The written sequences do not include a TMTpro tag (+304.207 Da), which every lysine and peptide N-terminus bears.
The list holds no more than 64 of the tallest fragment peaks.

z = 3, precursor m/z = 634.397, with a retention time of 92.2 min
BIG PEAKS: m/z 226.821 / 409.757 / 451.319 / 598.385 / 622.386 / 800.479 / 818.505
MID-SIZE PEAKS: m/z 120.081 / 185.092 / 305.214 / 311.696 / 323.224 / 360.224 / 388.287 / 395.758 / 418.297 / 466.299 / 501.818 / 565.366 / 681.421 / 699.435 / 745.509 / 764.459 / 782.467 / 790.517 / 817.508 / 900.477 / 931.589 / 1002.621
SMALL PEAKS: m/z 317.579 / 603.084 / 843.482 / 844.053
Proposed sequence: IFGPVLAVTTFK 99%
Calculated monoisotopic mass: 1900.1683 Da; Explained intensity: 62%; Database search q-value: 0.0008; Cleavage: one end was not made by the enzyme
Annotation:
m/z 120.081: Imm-F
m/z 305.214: tag ion
m/z 418.297: b1
m/z 451.319: y1
m/z 565.366: b2
m/z 598.385: y2
m/z 622.386: b3
m/z 681.421: y3-18
m/z 699.435: y3
m/z 782.467: y4-18
m/z 800.479: y4
m/z 818.505: b5
m/z 931.589: b6
m/z 1002.621: b7

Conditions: Digested with trypsin. Which instrument? Orbitrap Fusion Lumos.